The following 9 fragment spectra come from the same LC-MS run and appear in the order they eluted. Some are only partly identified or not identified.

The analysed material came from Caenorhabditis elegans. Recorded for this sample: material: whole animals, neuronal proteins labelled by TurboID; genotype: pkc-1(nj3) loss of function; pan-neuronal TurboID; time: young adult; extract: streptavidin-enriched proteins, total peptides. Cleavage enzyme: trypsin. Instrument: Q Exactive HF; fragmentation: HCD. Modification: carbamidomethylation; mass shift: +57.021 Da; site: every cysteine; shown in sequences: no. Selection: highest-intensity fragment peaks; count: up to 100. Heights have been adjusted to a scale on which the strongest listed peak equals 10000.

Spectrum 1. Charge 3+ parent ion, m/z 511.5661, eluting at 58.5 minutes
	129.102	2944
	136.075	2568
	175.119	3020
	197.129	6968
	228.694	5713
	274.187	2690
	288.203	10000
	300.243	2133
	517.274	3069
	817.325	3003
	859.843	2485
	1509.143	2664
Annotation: y1 175.119 | y2 288.203 | y4 517.274 | b7 817.325
Match: KAEEEDDAQNDIR (prob. 90%)

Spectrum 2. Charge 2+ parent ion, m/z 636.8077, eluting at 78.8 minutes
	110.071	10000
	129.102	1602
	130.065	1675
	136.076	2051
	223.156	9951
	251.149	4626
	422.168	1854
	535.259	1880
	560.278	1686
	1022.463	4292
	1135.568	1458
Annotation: imm(H) 110.071 | y1-H2O 129.102 | a2 223.156 | b2 251.149 | y3 422.168 | y4 535.259 | y8 1022.463 | y9 1135.568
Match: HIEMQVLCDK (prob. 90%)

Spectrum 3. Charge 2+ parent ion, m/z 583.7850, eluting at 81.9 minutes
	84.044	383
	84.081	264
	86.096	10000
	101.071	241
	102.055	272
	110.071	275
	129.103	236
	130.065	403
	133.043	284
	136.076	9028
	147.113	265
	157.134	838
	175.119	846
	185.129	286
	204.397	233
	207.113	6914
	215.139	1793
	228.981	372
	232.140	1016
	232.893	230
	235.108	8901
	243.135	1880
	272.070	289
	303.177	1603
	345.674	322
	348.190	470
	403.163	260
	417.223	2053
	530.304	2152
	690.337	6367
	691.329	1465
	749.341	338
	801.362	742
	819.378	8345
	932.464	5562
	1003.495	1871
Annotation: imm(E-H2O) 84.044 | imm(L/I) 86.096 | imm(E) 102.055 | imm(C(cam)) 133.043 | imm(Y) 136.076 | int. AI-CO 157.134 | y1 175.119 | int. AI 185.129 | a2 207.113 | int. IE-CO 215.139 | y2 232.140 | b2 235.108 | int. IE 243.135 | y3 303.177 | y6++ 345.674 | b3 348.190 | int. IEC 403.163 | y4 417.223 | y5 530.304 | y6 690.337 | y7-H2O 801.362 | y7 819.378 | y8 932.464 | y9 1003.495
Match: YAIECLNAGR (prob. 99%)

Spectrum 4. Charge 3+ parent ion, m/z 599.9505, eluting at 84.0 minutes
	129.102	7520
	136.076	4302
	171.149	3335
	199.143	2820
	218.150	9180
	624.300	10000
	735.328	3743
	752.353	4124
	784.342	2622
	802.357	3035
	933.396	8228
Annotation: y1-H2O 129.102 | imm(Y) 136.076 | y2 218.150 | y6 624.300 | y7-NH3 735.328 | y7 752.353 | b8-H2O 784.342 | b8 802.357 | b9 933.396
Match: KVGDAEDSMIQGAYDAK (prob. 90%)

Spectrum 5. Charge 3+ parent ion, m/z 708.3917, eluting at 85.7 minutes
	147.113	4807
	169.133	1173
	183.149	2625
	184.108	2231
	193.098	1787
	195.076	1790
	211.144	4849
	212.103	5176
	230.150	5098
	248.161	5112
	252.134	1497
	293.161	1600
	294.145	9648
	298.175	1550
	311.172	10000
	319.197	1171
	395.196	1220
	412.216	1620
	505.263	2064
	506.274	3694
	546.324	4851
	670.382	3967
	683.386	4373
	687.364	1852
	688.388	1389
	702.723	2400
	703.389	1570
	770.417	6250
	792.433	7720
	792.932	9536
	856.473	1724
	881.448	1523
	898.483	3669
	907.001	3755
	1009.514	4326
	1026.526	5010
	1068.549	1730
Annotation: y1 147.113 | int. PL-CO 183.149 | a2 184.108 | b2-NH3 195.076 | int. PL 211.144 | b2 212.103 | y2-H2O 230.150 | y2 248.161 | b3-H2O 293.161 | b3-NH3 294.145 | int. PVT 298.175 | b3 311.172 | y3 319.197 | b4-NH3 395.196 | b4 412.216 | y10-NH3++ 505.263 | y6 546.324 | y19+++ 670.382 | y7 683.386 | y13++ 687.364 | precursor-NH3+++ 702.723 | y8 770.417 | y15++ 792.433 | y15++ M+1 792.932 | y16++ 856.473 | y9-NH3 881.448 | y9 898.483 | y17++ 907.001 | y10-NH3 1009.514 | y10 1026.526
Match: NPVTKPLFTVQQSHGGLATK (prob. 99%)

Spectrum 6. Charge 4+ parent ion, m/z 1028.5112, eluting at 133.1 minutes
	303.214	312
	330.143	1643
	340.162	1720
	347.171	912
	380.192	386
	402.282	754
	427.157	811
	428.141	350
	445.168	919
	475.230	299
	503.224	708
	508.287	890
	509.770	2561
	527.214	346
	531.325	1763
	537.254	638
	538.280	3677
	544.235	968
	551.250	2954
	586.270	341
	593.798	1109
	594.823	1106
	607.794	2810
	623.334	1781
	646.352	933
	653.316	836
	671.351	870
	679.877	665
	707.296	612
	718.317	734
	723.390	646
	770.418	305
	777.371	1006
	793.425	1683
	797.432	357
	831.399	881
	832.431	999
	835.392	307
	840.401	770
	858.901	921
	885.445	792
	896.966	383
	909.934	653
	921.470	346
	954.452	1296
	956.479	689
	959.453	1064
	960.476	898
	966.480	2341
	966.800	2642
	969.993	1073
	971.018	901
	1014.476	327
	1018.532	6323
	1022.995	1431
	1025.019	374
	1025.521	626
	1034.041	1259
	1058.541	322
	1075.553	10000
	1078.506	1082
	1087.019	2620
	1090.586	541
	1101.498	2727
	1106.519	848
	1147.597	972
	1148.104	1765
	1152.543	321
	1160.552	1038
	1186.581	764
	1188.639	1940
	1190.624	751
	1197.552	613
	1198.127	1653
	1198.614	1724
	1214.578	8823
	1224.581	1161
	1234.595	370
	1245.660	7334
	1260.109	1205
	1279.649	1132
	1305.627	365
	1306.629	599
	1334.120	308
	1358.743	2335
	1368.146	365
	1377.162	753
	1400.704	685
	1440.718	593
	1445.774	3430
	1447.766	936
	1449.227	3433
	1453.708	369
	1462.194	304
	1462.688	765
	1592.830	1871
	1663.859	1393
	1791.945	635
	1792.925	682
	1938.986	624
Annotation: y2 303.214 | b4 330.143 | int. PGGQ 340.162 | int. FQA 347.171 | int. HEI 380.192 | y3 402.282 | b5-H2O 427.157 | b5-NH3 428.141 | b5 445.168 | int. QFQA 475.230 | int. PGGQY 503.224 | int. KHEI 508.287 | y8++ 509.770 | b6-NH3 527.214 | y4 531.325 | y9++ 538.280 | b6 544.235 | b10++ 551.250 | y10++ 594.823 | b11++ 607.794 | y11++ 623.334 | y5 646.352 | y12-NH3++ 671.351 | y12++ 679.877 | b7 707.296 | y13++ 723.390 | b15++ 777.371 | y6 793.425 | y15++ 832.431 | b8 835.392 | b23+++ 840.401 | b16++ 858.901 | y7 921.470 | b9-H2O 954.452 | y26+++ 966.480 | y17++ 969.993 | b19-NH3++ 1014.476 | y8 1018.532 | b19++ 1022.995 | y18-H2O++ 1025.019 | y18-NH3++ 1025.521 | y18++ 1034.041 | y9-NH3 1058.541 | y9 1075.553 | b20-NH3++ 1078.506 | b20++ 1087.019 | y19++ 1090.586 | b10 1101.498 | y20++ 1147.597 | y20++ M+1 1148.104 | b21++ 1160.552 | a11 1186.581 | y10 1188.639 | b11-NH3 1197.552 | y21++ 1198.127 | b11 1214.578 | b22++ 1224.581 | y11 1245.660 | b23++ 1260.109 | y22++ 1279.649 | y12 1358.743 | b25-H2O++ 1368.146 | b25++ 1377.162 | y25++ 1400.704 | y26-NH3++ 1440.718 | y13 1445.774 | y26++ 1449.227 | b27-NH3++ 1453.708 | b27++ 1462.194 | b27++ M+1 1462.688 | y14 1592.830 | y15 1663.859 | y16 1791.945 | y17 1938.986
Match: SGNADVYKHEIPGGQYTNLQFQAFSLGLGPQFDEVKR (prob. 99%)

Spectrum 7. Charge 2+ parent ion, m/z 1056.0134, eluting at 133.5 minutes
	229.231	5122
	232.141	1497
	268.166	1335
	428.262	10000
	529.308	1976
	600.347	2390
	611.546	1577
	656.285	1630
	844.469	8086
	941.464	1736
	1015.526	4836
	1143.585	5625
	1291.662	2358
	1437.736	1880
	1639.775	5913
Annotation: y2 232.141 | y4 428.262 | y5 529.308 | y6 600.347 | b7-H2O 656.285 | y8 844.469 | y10 1015.526 | y11 1143.585 | y13 1437.736 | y15 1639.775
Match: VGESVSDFFQGNPFATPVGR (prob. 90%)

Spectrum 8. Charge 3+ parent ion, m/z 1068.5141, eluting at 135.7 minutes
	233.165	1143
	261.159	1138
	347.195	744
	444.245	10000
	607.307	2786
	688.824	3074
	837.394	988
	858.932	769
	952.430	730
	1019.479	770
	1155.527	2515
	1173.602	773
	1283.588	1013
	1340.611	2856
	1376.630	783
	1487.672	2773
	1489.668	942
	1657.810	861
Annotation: a2 233.165 | b2 261.159 | y3 347.195 | y4 444.245 | y5 607.307 | y7 837.394 | b10 1019.479 | y10 1155.527 | y12 1283.588 | y13 1340.611 | b14 1376.630 | y14 1487.672
Match: LFASDTANQAATNAVQIFGGAGFNTEYPAEK (prob. 90%)

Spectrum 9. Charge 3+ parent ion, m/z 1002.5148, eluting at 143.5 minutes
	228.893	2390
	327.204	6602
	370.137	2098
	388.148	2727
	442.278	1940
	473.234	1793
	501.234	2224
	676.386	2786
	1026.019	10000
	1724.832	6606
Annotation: int. PTK 327.204 | b5-H2O 370.137 | b5 388.148 | y4 442.278 | a6 473.234 | b6 501.234 | y6 676.386 | y18++ 1026.019 | y15 1724.832
Match: SGDAGIVELIPTKPLCVESFTDYAPLGR (prob. 60%)